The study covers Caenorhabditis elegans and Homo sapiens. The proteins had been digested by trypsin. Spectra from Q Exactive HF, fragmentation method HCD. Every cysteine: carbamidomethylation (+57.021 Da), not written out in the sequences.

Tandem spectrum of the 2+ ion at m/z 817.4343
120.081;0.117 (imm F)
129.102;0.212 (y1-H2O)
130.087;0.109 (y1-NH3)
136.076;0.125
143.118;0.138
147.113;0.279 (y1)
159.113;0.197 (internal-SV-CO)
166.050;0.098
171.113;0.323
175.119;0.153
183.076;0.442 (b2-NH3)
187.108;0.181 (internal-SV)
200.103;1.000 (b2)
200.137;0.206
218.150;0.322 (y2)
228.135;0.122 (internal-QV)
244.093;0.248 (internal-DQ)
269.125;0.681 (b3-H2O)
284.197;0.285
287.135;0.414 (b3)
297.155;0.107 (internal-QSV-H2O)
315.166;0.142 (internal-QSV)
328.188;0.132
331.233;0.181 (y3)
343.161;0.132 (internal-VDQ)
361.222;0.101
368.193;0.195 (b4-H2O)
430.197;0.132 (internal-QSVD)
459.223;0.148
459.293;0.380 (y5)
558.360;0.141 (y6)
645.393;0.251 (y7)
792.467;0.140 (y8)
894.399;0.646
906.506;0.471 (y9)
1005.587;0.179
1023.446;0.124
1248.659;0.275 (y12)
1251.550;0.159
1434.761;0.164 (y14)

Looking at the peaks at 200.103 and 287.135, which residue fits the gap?
The peaks are 87.032 apart, matching serine (S) with residue mass 87.032.

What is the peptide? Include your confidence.
1. AQSVDQVNFSVGAIAK - confident, 99%

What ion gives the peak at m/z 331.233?
mz=331.233; ion=y3; description=the last 3 residues (IAK), charge 1+

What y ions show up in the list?
y1, y2, y3, y5, y6, y7, y8, y9, y12 and y14.